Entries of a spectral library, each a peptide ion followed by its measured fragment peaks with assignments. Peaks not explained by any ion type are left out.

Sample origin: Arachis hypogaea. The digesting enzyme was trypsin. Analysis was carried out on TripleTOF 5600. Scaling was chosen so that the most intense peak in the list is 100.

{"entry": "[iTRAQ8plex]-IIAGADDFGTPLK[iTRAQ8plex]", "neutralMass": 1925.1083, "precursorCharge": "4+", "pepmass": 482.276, "peaks": [[960.538, 11, "b7"], [661.453, 26, "y3"], [659.428, 8, "b4"], [602.423, 7, "b3"], [564.406, 23, "y2"], [531.377, 31, "b2"], [451.314, 52, "y1"], [418.296, 100, "b1"], [390.298, 14, "a1"], [359.117, 6, "int GADD"], [129.066, 9, "int AG"]]}
Chance of being right: 0.99

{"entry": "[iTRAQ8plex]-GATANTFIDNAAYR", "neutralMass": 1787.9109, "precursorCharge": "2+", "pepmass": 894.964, "peaks": [[1356.673, 24, "y12"], [1255.629, 23, "y11"], [1070.509, 16, "y9"], [967.531, 16, "b7"], [886.437, 16, "p-NH3^2"], [822.412, 19, "y7"], [820.456, 19, "b6"], [719.396, 22, "b5"], [594.294, 100, "y5"], [433.270, 27, "b2"], [405.280, 16, "a2"], [175.119, 19, "y1"]]}
Chance of being right: 0.99

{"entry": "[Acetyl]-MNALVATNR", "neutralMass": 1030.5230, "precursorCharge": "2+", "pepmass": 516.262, "peaks": [[858.467, 7, "y8"], [744.436, 14, "y7"], [673.386, 43, "y6"], [560.315, 100, "y5"], [543.291, 7, "y5-NH3"], [461.246, 55, "y4"], [390.212, 14, "y3"], [373.190, 7, "y3-NH3"], [359.142, 48, "b3"], [331.142, 10, "a3"], [288.102, 72, "b2"], [272.138, 6, "y2-NH3"], [186.089, 9, "int NA"], [175.121, 11, "y1"], [174.059, 27, "b1"], [146.065, 22, "a1"], [104.052, 5, "imm. M"]]}
Chance of being right: 0.99

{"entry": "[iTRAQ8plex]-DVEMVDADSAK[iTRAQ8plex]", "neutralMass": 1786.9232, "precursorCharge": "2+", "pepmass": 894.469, "peaks": [[1368.697, 23, "y10"], [1269.611, 16, "y9"], [1266.592, 50, "b9"], [1179.538, 28, "b8"], [1140.579, 35, "y8"], [993.500, 61, "b6"], [795.443, 36, "y5"], [779.386, 58, "b4"], [648.341, 92, "b3"], [609.384, 35, "y3"], [522.360, 21, "y2"], [519.311, 59, "b2"], [451.320, 52, "y1"], [420.242, 100, "b1"]]}
Chance of being right: 0.99

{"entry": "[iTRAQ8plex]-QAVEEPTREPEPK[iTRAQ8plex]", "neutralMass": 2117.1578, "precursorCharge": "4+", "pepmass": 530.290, "peaks": [[1386.753, 16, "y9"], [1257.716, 34, "y8"], [861.452, 11, "b5"], [758.402, 11, "y10^2"], [732.411, 16, "b4"], [603.371, 27, "b3"], [548.361, 58, "y2"], [504.311, 99, "b2"], [476.301, 15, "a2"], [451.312, 48, "y1"], [433.267, 100, "b1"], [305.207, 27, "whole tag"], [102.054, 15, "imm. E"]]}
Chance of being right: 0.99